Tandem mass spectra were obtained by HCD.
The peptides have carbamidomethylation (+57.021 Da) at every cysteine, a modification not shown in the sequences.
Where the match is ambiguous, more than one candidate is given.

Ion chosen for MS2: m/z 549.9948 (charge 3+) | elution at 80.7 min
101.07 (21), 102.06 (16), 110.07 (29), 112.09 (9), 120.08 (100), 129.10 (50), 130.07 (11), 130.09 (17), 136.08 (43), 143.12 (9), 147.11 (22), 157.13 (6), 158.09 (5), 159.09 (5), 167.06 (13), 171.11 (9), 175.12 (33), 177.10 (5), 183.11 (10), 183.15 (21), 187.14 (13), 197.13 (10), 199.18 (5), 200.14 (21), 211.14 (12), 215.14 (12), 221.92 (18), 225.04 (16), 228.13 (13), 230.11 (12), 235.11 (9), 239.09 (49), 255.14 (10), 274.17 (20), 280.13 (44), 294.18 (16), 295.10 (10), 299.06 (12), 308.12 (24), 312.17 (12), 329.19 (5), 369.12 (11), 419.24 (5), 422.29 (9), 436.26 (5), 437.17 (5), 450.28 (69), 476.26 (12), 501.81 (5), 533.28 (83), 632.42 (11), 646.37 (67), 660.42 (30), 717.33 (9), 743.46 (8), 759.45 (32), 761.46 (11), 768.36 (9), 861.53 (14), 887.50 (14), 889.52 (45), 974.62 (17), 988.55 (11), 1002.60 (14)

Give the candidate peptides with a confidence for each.
RPPVPITQILGFGPR - 99%

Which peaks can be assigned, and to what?
immonium Q 101.07; immonium R-NH3 112.09; immonium F 120.08; LG-CO internal 143.12; y1-NH3 158.09; LG internal 171.11; y1 175.12; PI-CO internal 183.15; IT-CO internal 187.14; PV internal 197.13; PI internal 211.14; IT internal 215.14; TQ internal 230.11; y2-NH3 255.14; b5++ 274.17; PPV internal 294.18; y3-NH3 312.17; y3 329.19; b8-H2O++ 436.26; b4 450.28; y4 476.26; b9++ 501.81; y5 533.28; a6 632.42; y6 646.37; b6 660.42; b7-H2O 743.46; y7 759.45; b7 761.46; a8 861.53; y8 887.50; b8 889.52; y9 988.55; b9 1002.60